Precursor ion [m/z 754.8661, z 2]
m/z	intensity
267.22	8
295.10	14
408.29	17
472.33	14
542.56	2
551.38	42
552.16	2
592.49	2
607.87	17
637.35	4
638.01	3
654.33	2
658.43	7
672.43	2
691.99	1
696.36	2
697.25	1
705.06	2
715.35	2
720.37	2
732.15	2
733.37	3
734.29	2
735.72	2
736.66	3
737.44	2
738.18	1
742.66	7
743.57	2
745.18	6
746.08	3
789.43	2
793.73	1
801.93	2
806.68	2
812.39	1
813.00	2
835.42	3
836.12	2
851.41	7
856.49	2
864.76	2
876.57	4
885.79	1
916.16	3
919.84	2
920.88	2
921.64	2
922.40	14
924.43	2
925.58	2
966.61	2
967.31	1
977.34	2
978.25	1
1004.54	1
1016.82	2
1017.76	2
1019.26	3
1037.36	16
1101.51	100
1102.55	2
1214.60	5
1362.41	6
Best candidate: MYIPQSMWPEVK - 0.99
Molecular formula: C70H105N15O18S2
Monoisotopic mass: 1507.7203 Da
Matched intensity: 67%
Backbone bonds with an ion: 6 of 11
Residues the ladder does not order: M1-Y2, P4-Q5, P9-K12
Interpreted peaks:
267.22  a2
295.10  b2
408.29  b3
472.33  y4
551.38  y9(2+)
607.87  y10(2+)
658.43  y5
789.43  y6
851.41  b7
876.57  y7
1037.36  b8
1101.51  y9
1102.55  y9 iso1
1214.60  y10

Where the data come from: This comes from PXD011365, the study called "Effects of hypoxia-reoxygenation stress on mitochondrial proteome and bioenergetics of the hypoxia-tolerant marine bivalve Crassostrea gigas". Species of origin: Magallana gigas. Sample conditions: material: gill mitochondria. Enzyme: trypsin. Fragmentation method: CID. Expect fragment mass errors of up to 0.5 m/z.